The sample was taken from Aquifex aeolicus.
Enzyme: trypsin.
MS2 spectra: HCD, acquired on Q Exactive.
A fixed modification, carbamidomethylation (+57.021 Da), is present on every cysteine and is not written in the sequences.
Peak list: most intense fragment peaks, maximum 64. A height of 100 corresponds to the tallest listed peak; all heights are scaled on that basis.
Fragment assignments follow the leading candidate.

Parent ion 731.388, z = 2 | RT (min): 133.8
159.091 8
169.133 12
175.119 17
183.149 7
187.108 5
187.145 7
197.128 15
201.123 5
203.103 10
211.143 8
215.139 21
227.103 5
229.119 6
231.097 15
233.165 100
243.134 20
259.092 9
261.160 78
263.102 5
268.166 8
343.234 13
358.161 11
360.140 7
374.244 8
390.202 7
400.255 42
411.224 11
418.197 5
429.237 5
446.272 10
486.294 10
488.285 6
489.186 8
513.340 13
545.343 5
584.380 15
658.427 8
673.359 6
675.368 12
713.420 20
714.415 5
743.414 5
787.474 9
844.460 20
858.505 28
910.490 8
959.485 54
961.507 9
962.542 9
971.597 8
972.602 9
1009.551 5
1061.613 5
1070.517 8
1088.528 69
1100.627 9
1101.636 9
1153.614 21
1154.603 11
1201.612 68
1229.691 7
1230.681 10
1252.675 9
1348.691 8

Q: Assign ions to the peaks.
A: a2 = 233.165; b2 = 261.160; y10 = 1088.528; y11 = 1201.612; y9 = 959.485; y4 = 400.255; internal-LE-CO = 215.139; internal-LE = 243.134; y8 = 844.460; y7 = 713.420; internal-PV = 197.128; y6 = 584.380; y5 = 513.340; y3 = 343.234; internal-PV-CO = 169.133; internal-LED = 358.161; y12 = 1348.691; b3 = 374.244; internal-LGP = 268.166; y10-H2O = 1070.517; internal-FLE = 390.202

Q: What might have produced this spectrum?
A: LFLEDMEALGPVK - 0.99
Looks chimeric with: IPVGSVVDIFTTSK, charge 2, m/z 731.91; its peaks: b2 = 211.143; y8 = 910.490; y9 = 1009.551; y11 = 1153.614; y12 = 1252.675